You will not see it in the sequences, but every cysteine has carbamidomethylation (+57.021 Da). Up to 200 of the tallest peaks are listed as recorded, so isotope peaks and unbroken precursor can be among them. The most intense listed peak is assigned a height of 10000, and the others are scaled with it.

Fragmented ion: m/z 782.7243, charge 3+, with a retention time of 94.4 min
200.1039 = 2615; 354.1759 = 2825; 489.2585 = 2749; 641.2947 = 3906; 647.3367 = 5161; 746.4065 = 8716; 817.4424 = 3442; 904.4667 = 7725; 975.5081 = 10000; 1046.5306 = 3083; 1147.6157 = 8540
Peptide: AAESAAASAAQAQATAASAVSAVQDK - 90%
Chemical formula: C95H160N30O39 | Precursor error: +2.2 ppm | Share of listed intensity explained: 95% | Backbone bonds with an ion: 8 of 25 | Protein match: ADP-ribosylglycohydrolase (CHLRE_11g477950v5, A0A2K3D8I0) | Organism: Chlamydomonas reinhardtii | Order not shown by the fragments: A1-A14, S21-A22, V23-K26
Assignments: int(AQ) (200.1039), y4 (489.2585), b8-H2O (641.2947), y6 (647.3367), y7 (746.4065), y8 (817.4424), y9 (904.4667), y10 (975.5081), y11 (1046.5306), y12 (1147.6157)

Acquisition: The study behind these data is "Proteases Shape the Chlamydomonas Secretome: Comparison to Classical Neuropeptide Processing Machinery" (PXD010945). Species: Chlamydomonas reinhardtii. Recorded for this sample: material: soluble secretome of mating gametes; extract: SDS-PAGE gel slice, tryptic digest. Proteolysis was carried out with trypsin. The experiment used Orbitrap Fusion as its mass spectrometer.